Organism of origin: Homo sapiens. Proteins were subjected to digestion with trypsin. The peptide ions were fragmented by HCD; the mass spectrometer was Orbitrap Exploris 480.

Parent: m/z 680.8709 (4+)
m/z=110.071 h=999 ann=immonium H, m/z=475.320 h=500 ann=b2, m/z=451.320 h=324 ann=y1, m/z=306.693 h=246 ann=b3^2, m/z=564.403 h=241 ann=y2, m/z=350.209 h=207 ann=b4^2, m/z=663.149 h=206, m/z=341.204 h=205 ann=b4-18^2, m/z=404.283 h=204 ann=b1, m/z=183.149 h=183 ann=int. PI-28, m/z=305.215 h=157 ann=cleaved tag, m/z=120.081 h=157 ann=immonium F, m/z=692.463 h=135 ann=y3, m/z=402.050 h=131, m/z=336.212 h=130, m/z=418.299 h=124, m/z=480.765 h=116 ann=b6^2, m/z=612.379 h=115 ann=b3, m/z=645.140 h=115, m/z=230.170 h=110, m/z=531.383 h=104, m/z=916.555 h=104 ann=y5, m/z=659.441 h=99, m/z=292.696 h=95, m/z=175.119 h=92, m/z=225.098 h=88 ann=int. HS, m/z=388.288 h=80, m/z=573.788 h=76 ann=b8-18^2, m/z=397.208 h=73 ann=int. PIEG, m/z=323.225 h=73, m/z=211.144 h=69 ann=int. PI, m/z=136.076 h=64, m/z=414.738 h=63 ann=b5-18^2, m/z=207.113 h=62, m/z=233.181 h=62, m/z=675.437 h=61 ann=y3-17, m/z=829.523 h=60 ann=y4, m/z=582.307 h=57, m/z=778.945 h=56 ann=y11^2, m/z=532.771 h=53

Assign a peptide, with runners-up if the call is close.
(+304.21)-VAHSFNCTPIEGMLSHQLK(+304.21)
Chance of being right: 0.99

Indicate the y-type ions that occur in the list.
y1, y2, y3, y4, y5 and y11.